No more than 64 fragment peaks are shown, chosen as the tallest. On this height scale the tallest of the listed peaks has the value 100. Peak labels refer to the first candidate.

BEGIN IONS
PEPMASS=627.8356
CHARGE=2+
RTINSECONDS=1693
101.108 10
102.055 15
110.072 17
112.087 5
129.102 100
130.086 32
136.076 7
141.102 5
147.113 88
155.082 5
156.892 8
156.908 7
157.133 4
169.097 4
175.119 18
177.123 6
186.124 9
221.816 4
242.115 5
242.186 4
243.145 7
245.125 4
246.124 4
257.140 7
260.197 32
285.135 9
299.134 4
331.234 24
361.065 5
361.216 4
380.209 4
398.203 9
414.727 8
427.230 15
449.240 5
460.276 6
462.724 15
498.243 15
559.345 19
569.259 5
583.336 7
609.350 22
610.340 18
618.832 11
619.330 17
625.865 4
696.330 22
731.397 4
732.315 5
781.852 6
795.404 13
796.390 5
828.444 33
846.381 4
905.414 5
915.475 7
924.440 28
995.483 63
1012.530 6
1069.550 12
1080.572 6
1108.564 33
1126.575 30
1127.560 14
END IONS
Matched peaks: 147.113 is y(1) | 260.197 is y(2) | 331.234 is y(3) | 460.276 is y(4) | 559.345 is y(5) | 731.397 is y(7) | 828.444 is y(8) | 414.727 is y(8) 2+ | 915.475 is y(9) | 1012.530 is y(10) | 1069.550 is y(11) | 1126.575 is y(12) | 186.124 is b(2) | 243.145 is b(3) | 427.230 is b(5) | 696.330 is b(8) | 795.404 is b(9) | 398.203 is b(9) 2+ | 924.440 is b(10) | 462.724 is b(10) 2+ | 995.483 is b(11) | 498.243 is b(11) 2+ | 1108.564 is b(12) | 129.102 is y(1)-H2O | 130.086 is y(1)-NH3 | 242.186 is y(2)-H2O | 449.240 is y(9)-H2O 2+ | 169.097 is b(2)-NH3 | 101.108 is a(1) | 1080.572 is a(12) | 618.832 is precursor-H2O 2+ | 619.330 is precursor-NH3 2+ | 155.082 is int GP | 242.115 is int GPS | 299.134 is int GGPS | 569.259 is int PGDVEA | 102.055 is Imm-E
Matches:
1. KGGPSPGDVEAIK - 0.99
Molecular formula: C54H91N15O19
Theoretical neutral mass: 1253.6616 Da
Share of listed intensity explained: 77%
Backbone bonds with an ion: 11 of 12
Taxon: Homo sapiens
Observed mass: 1253.657 Da

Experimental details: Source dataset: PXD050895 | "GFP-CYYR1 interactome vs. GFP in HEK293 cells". The sample under study is from Homo sapiens. The protease here was trypsin. Tandem mass spectra were obtained on Q Exactive HF-X by means of HCD fragmentation.